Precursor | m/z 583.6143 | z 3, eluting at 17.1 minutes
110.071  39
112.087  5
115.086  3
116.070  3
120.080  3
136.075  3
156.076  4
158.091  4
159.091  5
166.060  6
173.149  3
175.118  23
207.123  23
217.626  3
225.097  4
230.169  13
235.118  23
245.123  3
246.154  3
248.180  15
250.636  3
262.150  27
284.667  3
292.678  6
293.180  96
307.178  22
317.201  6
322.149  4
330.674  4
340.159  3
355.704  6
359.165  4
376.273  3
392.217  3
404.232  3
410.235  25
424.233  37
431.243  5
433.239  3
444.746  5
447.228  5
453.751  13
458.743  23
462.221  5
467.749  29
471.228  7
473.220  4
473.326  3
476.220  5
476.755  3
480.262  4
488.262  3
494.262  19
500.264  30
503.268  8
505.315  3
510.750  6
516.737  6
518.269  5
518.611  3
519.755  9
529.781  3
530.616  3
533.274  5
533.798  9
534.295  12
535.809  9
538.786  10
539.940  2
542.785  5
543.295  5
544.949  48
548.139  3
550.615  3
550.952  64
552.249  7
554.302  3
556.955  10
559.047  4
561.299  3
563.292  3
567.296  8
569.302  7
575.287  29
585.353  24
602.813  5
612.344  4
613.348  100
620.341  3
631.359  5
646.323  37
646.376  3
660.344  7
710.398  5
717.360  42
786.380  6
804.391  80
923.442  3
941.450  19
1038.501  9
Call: [+229.1629]-SNS[+79.9663]LPHSAAGAANSR - 99%
Chemical formula: C65[13C]4H115N23[15N]O27P | Mass error: +0.3 ppm | Share of listed intensity explained: 61% | Protein match: WD repeat-containing protein 20 (wdr20a, E7FA76) | Organism: Danio rerio | Observed mass: 1747.821 Da | Order not shown by the fragments: S3-L4, A12-N13
Explained peaks: immonium H (110.071); immonium R-NH3 (112.087); y1-NH3 (158.091); y1 (175.118); int PH-CO (207.123); int HS (225.097); intact tag (230.169); int PH (235.118); y2-NH3 (245.123); y2 (262.150); b1 (317.201); int PHS (322.149); y3-NH3 (359.165); b6-H3PO4 2+ (424.233); b2 (431.243); y4 (447.228); y10-H2O 2+ (462.221); b7-H3PO4 2+ (467.749); y10 2+ (471.228); b6 2+ (473.220); b3-H3PO4 (500.264); b8-H3PO4 2+ (503.268); y11-H2O 2+ (510.750); b7 2+ (516.737); y5 (518.269); y11 2+ (519.755); b9-H3PO4 2+ (538.786); p-H3PO4 3+ (550.952); b8 2+ (552.249); b10-H3PO4 2+ (567.296); y6 (575.287); b11-H3PO4 2+ (602.813); b4-H3PO4 (613.348); y7 (646.323); b5-H3PO4 (710.398); y8 (717.360); y9-H2O (786.380); y9 (804.391); y10-H2O (923.442); y10 (941.450); y11 (1038.501)

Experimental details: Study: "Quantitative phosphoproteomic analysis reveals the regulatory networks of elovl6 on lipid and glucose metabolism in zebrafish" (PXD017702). Sample organism: Danio rerio. Digest: trypsin. Which instrument and fragmentation? Q Exactive Plus and HCD.